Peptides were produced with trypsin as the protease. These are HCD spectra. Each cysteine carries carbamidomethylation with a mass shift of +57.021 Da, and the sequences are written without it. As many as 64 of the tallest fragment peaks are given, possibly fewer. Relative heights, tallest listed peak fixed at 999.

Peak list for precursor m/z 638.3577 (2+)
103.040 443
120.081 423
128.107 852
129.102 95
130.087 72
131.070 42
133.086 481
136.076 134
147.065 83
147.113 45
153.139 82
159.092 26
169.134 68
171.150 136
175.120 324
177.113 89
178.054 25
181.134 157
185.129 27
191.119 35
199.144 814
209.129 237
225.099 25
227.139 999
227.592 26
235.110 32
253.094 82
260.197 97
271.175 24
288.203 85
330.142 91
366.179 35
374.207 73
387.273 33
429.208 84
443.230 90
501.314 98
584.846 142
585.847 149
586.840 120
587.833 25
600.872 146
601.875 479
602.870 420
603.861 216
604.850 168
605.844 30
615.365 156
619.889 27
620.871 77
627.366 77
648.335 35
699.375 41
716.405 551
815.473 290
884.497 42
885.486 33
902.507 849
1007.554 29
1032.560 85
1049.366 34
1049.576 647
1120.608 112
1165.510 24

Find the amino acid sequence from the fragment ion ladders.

At charge 2+, a precursor m/z of 638.3577 gives a neutral mass of 1274.701 Da.

Series: y; read from: C-terminus; start: water plus a proton (19.018):
y1 175.120: +156.102 = R
y2 288.203: +113.083 = L/I
y3 387.273: +99.070 = V
y4 501.314: +114.041 = N
y5 615.365: +114.051 = N
y6 716.405: +101.040 = T
y7 815.473: +99.068 = V
y8 902.507: +87.034 = S
y9 1049.576: +147.069 = F
y10 1120.608: +71.032 = A
Gap from the last y ion to MH+: 155.10 = L/I with the terminal +42.01

b ladder, read from the N-terminal end, beginning with a proton (1.007):
b(n) 227.139: +226.132 = an unassigned stretch
b(n) 374.207: +147.068 = F

It matches (+42.01)-LAFSVTNNVIR, which is 1274.698 Da by calculation. The masses do not tell L from I, so that choice is not read from the ladders.

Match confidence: 0.99
Peak assignments: Imm-F at 120.081, a1 at 128.107, y1 at 175.120, a2 at 199.144, b2-H2O at 209.129, b2 at 227.139, internal FS at 235.110, y2-NH3 at 271.175, y2 at 288.203, internal TNN at 330.142, b3 at 374.207, y3 at 387.273, internal VTNN at 429.208, b4-H2O at 443.230, y4 at 501.314, y5 at 615.365, y6-NH3 at 699.375, y6 at 716.405, y7 at 815.473, y8-H2O at 884.497, y8-NH3 at 885.486, y8 at 902.507, y9-NH3 at 1032.560, y9 at 1049.576, y10 at 1120.608